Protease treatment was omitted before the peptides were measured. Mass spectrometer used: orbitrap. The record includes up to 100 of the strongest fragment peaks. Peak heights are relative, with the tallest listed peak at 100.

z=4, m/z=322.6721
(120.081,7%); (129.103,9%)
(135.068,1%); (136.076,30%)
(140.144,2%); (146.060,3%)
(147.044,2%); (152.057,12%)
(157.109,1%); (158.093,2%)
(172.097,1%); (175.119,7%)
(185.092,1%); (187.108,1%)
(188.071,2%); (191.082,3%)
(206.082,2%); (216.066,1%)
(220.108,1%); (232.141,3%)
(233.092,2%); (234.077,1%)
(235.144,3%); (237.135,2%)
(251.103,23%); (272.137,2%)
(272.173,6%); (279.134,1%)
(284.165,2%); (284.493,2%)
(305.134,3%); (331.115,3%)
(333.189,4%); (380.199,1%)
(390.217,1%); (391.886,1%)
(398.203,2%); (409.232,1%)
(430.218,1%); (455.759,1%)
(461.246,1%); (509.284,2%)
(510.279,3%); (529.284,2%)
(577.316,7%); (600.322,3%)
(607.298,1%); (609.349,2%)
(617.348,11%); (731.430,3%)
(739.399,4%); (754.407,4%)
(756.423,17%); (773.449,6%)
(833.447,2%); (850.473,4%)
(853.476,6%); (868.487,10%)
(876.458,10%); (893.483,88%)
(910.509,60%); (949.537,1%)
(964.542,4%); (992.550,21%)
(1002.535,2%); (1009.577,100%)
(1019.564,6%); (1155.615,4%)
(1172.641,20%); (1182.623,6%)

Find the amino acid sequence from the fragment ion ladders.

Precursor neutral mass is 1286.659 Da (m/z 322.6721, charge state 4+).

For the y series, read from the C-terminus and start from water plus a proton (19.018):
y1 175.119: +156.101 = R
y2 232.141: +57.022 = G
y3 333.189: +101.048 = T
y(n) 617.348: +284.159 = perhaps Q + R (order unknown)
y(n) 773.449: +156.101 = R
y(n) 910.509: +137.060 = H
y(n) 1009.577: +99.068 = V
y(n) 1172.641: +163.064 = Y
MH+ exceeds the last y ion by 115.03, corresponding to D

Result: DYVHR<284.159>TGR, incomplete where a mass is shown.

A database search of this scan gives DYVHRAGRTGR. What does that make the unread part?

AGR accounts for the 284.159 gap (calc. 284.160).
Peptide mass: 1286.659 Da (calculated).

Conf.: 99%
Annotation:
136.076  imm Y
157.109  y1-H2O
158.093  y1-NH3
175.119  y1
232.141  y2
237.135  VH internal
251.103  a2
333.189  y3
455.759  y8^2
529.284  y5-NH3
600.322  y6-NH3
617.348  y6
756.423  y7-NH3
773.449  y7
893.483  y8-NH3
910.509  y8
992.550  y9-NH3
1009.577  y9
1155.615  y10-NH3
1172.641  y10